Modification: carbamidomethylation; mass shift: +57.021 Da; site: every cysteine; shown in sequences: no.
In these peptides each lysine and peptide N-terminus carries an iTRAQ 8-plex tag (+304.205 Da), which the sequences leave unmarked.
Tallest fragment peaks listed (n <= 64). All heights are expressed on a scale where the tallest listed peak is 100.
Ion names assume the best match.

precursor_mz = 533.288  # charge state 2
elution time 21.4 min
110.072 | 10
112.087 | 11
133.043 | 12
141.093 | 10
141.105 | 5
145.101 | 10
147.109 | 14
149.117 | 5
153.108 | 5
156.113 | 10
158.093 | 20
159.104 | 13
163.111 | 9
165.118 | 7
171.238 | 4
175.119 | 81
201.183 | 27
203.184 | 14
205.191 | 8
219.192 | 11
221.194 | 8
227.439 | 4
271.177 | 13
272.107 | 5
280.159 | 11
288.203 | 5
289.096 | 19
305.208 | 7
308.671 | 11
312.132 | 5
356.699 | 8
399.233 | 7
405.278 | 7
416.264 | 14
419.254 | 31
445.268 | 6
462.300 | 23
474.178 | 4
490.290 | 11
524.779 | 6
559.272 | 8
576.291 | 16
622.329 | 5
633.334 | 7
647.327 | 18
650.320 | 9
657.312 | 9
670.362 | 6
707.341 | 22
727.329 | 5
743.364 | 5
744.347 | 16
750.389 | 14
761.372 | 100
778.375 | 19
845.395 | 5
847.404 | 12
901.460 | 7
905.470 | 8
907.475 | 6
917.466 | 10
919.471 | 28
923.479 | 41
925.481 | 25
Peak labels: y1 = 175.119, y2 = 288.203, y4 = 416.264, y5 = 576.291, y6 = 647.327, b1 = 419.254, b2 = 490.290, b3 = 650.320, b4 = 707.341, b5 = 778.375, y1-NH3 = 158.093, y2-NH3 = 271.177, y4-NH3 = 399.233, a2 = 462.300, a3 = 622.329, a5 = 750.389, prec-NH3++ = 524.779, internal ACG = 289.096, immonium R-NH3 = 112.087, immonium C(cam) = 133.043
ID: NACGALR (0.99)
Calculated mass: 1064.5704 Da | Cleavages seen: 6 of 6 | Measured neutral mass: 1064.561 Da

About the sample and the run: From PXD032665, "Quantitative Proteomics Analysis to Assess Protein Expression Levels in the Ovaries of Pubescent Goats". Sample origin: Capra hircus. Sample conditions: strain: Anhui white goat; material: ovary; itraq mix: prepubertal and pubertal ovaries. The digest was prepared with trypsin. Instrument | Q Exactive HF.